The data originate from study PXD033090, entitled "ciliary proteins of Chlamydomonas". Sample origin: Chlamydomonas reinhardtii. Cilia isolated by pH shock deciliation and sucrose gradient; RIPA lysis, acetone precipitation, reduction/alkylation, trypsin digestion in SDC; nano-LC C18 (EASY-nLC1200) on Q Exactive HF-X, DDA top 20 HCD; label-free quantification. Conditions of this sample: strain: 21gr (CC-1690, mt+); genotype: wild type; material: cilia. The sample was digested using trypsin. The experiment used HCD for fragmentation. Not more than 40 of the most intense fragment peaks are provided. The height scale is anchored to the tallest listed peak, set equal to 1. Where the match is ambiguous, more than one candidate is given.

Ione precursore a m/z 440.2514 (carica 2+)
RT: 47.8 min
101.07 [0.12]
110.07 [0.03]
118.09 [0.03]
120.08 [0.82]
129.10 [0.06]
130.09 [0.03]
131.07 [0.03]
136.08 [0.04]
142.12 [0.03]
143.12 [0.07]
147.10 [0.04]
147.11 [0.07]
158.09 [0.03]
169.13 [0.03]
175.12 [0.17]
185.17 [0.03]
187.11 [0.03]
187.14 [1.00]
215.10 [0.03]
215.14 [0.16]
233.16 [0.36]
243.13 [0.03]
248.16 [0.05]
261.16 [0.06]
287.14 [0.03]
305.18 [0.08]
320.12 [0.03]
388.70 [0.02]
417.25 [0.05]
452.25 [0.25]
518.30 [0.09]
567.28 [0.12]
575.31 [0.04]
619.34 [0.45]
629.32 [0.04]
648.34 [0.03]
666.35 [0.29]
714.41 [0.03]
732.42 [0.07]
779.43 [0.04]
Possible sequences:
1. FLTTLER, very high
Modified residues: none
Formula: C40H66N10O12
Theoretical neutral mass: 878.4862 Da
Mass error: +2.4 ppm
Matched intensity: 67%
Bond coverage: 5 of 6
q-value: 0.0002
Matched peaks: [(120.08, "imm. F"), (158.09, "y1-17"), (175.12, "y1"), (187.14, "internal LT-28"), (215.14, "internal LT"), (233.16, "a2"), (243.13, "internal LE"), (261.16, "b2"), (287.14, "y2-17"), (417.25, "y3"), (518.30, "y4"), (619.34, "y5"), (714.41, "y6-18"), (732.42, "y6")]